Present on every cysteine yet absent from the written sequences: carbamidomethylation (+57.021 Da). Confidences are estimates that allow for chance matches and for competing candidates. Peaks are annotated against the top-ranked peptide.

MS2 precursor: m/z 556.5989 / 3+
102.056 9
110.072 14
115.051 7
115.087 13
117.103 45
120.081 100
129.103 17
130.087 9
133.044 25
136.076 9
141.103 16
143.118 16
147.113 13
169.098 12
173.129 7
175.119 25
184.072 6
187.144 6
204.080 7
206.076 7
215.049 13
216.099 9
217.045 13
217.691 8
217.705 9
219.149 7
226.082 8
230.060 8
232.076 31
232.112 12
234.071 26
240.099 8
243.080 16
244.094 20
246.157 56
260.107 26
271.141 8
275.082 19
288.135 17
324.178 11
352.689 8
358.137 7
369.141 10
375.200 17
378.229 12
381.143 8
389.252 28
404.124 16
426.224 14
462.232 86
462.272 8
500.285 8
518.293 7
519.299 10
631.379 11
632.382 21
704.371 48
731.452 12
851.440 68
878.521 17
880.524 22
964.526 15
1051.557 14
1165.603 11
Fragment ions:
175.119,y1 +R
246.157,y2 +A
375.200,y3 +E
462.232,y4 +S
704.371,y5 +K[GG]
352.689,y5++
851.440,y6 +F
426.224,y6++
964.526,y7 +L
1051.557,y8 +S
1165.603,y9 +N
260.107,b2 +VC
232.112,a2
216.099,int(NE-CO)
226.082,int(NE-H2O)
244.094,int(NE)
275.082,int(CN)
358.137,int(NEN)
404.124,int(CNE)
102.056,immonium E
120.081,immonium F
133.044,immonium C(cam)
Top candidate: VCNENSLFK[GG]SEAR
Conf.: 0.99
PTMs: a diglycine remnant of ubiquitin on K9; Intensity explained: 52%; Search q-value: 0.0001; Taxon: Homo sapiens; Residues the ladder does not order: V1-C2, N3-E4

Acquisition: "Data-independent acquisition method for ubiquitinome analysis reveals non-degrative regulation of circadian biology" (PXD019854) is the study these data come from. This sample is of Homo sapiens origin. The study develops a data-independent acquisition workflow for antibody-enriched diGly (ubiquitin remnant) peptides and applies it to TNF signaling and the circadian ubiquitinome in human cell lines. Experimental condition: strain: U2OS; material: cells; treatment: MG132 (proteasome inhibitor); dose: 10 µM; time: 4 h; medium: DMEM with 10% fetal bovine serum; extract: diGly (K-ε-GG) antibody enrichment; fraction: pool P2. Proteolytic enzyme: trypsin. MS instrument: Q Exactive | fragmentation: HCD.